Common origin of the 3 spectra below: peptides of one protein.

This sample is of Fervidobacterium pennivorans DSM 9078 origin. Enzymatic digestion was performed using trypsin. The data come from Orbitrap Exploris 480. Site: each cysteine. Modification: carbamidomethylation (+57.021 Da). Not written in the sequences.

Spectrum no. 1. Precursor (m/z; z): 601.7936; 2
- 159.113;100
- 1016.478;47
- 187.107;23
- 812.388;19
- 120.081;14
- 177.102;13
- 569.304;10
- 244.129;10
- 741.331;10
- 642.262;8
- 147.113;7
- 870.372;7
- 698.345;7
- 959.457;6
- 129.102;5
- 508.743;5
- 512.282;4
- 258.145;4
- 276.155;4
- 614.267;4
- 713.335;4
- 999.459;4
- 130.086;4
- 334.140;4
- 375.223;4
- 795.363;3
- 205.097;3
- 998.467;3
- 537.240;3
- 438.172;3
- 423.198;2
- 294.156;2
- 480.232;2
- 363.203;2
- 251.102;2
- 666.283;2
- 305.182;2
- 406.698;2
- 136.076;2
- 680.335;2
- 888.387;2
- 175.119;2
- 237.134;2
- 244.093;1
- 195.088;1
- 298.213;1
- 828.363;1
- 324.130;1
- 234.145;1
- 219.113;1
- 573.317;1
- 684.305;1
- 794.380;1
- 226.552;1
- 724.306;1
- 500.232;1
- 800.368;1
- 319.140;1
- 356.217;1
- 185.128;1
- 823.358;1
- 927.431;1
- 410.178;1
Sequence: SVGFNEGHVEK
Confidence: very high, 99%
Fragment annotation: 147.113 (y1+), 276.155 (y2+), 375.223 (y3+), 512.282 (y4+), 569.304 (y5+), 698.345 (y6+), 812.388 (y7+), 406.698 (y7++), 959.457 (y8+), 480.232 (y8++), 1016.478 (y9+), 508.743 (y9++), 187.107 (b2+), 244.129 (b3+), 828.363 (b8+), 927.431 (b9+), 129.102 (y1-H2O+), 130.086 (y1-NH3+), 258.145 (y2-H2O+), 680.335 (y6-H2O+), 794.380 (y7-H2O+), 795.363 (y7-NH3+), 998.467 (y9-H2O+), 999.459 (y9-NH3+), 500.232 (y9-NH3++), 159.113 (a2+), 800.368 (a8+), 177.102 (int GF-CO), 195.088 (int GH), 205.097 (int GF), 237.134 (int HV), 244.093 (int NE), 294.156 (int GHV), 319.140 (int GFN), 324.130 (int EGH), 423.198 (int EGHV), 438.172 (int NEGH), 120.081 (F immonium)

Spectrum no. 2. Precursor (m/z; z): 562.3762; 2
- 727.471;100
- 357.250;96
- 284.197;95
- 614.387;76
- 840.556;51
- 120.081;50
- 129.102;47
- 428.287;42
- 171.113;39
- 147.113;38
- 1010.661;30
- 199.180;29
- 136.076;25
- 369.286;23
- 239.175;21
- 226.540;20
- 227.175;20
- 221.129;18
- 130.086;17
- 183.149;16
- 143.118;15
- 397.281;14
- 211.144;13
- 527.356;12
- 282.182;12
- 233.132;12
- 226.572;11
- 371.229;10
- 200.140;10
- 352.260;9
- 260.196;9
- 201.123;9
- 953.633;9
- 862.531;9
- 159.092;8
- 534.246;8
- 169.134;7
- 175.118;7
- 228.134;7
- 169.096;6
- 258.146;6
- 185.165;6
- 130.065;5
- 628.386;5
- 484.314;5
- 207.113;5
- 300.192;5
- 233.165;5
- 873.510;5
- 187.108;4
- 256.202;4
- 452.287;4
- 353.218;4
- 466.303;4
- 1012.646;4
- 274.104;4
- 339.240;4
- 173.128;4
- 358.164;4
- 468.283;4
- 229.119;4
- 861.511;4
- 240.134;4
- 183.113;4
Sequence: LGLLLSVAPIK
Confidence: very high, 99%
Fragment annotation: 147.113 (y1+), 260.196 (y2+), 357.250 (y3+), 428.287 (y4+), 527.356 (y5+), 614.387 (y6+), 727.471 (y7+), 840.556 (y8+), 953.633 (y9+), 1010.661 (y10+), 171.113 (b2+), 284.197 (b3+), 397.281 (b4+), 129.102 (y1-H2O+), 130.086 (y1-NH3+), 339.240 (y3-H2O+), 143.118 (a2+), 256.202 (a3+), 369.286 (a4+), 169.096 (int AP), 173.128 (int LS-CO), 183.113 (int LS-H2O), 183.149 (int PI-CO), 187.108 (int SV), 199.180 (int LL-CO), 201.123 (int LS), 211.144 (int PI), 227.175 (int LL), 240.134 (int SVA-H2O), 258.146 (int SVA), 282.182 (int API), 300.192 (int LSV), 371.229 (int LSVA)

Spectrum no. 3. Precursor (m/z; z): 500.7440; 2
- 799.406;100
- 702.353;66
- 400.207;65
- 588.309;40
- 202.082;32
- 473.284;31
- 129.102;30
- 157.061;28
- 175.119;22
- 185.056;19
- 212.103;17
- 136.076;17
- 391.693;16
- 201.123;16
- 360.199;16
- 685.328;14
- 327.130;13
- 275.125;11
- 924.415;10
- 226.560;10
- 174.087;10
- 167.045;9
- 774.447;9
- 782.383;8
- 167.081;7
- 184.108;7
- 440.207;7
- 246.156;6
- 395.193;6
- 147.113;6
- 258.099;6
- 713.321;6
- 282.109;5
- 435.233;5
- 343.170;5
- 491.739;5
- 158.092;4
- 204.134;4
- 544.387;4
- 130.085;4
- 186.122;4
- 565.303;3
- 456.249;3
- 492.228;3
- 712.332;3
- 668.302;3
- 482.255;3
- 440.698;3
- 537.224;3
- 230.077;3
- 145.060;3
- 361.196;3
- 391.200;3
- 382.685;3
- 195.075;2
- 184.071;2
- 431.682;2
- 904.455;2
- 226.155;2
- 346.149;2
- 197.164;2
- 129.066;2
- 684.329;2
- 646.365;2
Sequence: SNPNDLNAR
Confidence: very high, 99%
Fragment annotation: 175.119 (y1+), 246.156 (y2+), 360.199 (y3+), 473.284 (y4+), 588.309 (y5+), 702.353 (y6+), 799.406 (y7+), 400.207 (y7++), 202.082 (b2+), 158.092 (y1-NH3+), 343.170 (y3-NH3+), 685.328 (y6-NH3+), 782.383 (y7-NH3+), 391.200 (y7-H2O++), 391.693 (y7-NH3++), 184.071 (b2-H2O+), 185.056 (b2-NH3+), 282.109 (b3-NH3+), 174.087 (a2+), 491.739 (precursor-H2O++), 492.228 (precursor-NH3++), 184.108 (int NP-CO), 212.103 (int NP), 230.077 (int ND), 327.130 (int PND)

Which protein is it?
Alcohol dehydrogenase, class IV (Ferpe_1767, H9UE77).

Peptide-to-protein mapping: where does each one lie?
SNPNDLNAR (245-253), SVGFNEGHVEK (354-364), LGLLLSVAPIK (375-385).

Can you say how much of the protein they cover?
31 of 402 residues; coverage 8%.